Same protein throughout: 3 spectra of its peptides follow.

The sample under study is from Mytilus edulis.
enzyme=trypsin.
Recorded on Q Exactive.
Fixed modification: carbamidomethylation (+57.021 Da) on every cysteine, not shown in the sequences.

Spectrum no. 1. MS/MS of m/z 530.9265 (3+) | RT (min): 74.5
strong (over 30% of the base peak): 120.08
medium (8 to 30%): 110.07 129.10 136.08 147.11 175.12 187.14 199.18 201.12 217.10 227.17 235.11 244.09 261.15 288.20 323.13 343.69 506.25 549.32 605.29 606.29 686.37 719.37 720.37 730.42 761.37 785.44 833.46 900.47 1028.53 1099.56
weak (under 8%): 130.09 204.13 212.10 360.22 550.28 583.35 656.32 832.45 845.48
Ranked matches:
  FDQTAQDVHNFIR (0.99)
Peaks accounted for: imm H = 110.07, imm F = 120.08, y1 = 175.12, a2 = 235.11, internal-DQ = 244.09, y2 = 288.20, y5++ = 343.69, y8-NH3++ = 506.25, y4 = 549.32, y9++ = 550.28, y11-NH3++ = 656.32, y5 = 686.37, y6 = 785.44, y7 = 900.47, y8 = 1028.53, y9 = 1099.56

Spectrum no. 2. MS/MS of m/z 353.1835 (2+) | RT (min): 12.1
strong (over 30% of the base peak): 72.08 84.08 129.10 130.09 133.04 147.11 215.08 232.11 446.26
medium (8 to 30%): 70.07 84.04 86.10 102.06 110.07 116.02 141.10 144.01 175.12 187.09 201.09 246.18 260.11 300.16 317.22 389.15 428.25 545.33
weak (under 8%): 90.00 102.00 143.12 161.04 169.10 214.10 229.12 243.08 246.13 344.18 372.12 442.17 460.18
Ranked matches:
  AMGEAVK (0.95)
Peaks accounted for: imm V = 72.08, imm E-H2O = 84.04, imm K-NH3 = 84.08, imm E = 102.06, y1-H2O = 129.10, y1-NH3 = 130.09, y1 = 147.11, internal-EA = 201.09, a3 = 232.11, y2 = 246.18, b3 = 260.11, internal-EAV = 300.16, y3 = 317.22, precursor-H2O++ = 344.18, b4 = 389.15, y4-H2O = 428.25, b5-H2O = 442.17, y4 = 446.26, b5 = 460.18

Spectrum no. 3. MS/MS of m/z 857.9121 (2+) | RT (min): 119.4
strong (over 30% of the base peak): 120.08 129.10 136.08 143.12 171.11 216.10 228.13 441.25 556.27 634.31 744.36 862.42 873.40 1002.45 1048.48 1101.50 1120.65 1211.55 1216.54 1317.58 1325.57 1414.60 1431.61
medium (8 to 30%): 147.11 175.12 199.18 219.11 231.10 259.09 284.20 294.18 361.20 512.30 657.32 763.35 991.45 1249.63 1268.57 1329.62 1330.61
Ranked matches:
  GILNTDVEESTDFFK (0.99)
Peaks accounted for: imm F = 120.08, y1-H2O = 129.10, a2 = 143.12, y1 = 147.11, b2 = 171.11, internal-NT = 216.10, internal-LN = 228.13, b3 = 284.20, y2 = 294.18, y3 = 441.25, y4 = 556.27, y5 = 657.32, y6 = 744.36, y7 = 873.40, y8 = 1002.45, y9 = 1101.50, y10 = 1216.54, y11 = 1317.58, y12-NH3 = 1414.60, y12 = 1431.61
Probable second peptide in the scan: EEMGGYGEVESWWR, charge 2, m/z 857.86; its peaks: y1 = 175.12, b2 = 259.09, y2 = 361.20, y4 = 634.31, y5 = 763.35, y6 = 862.42, y8 = 1048.48, y9 = 1211.55, y10 = 1268.57

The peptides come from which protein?
10-formyltetrahydrofolate dehydrogenase (MEDL_29283, A0A8S3S4L6).

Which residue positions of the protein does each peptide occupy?
AMGEAVK (195-201), FDQTAQDVHNFIR (234-246), GILNTDVEESTDFFK (354-368).

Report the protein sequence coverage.
35 of 835 residues covered (4%).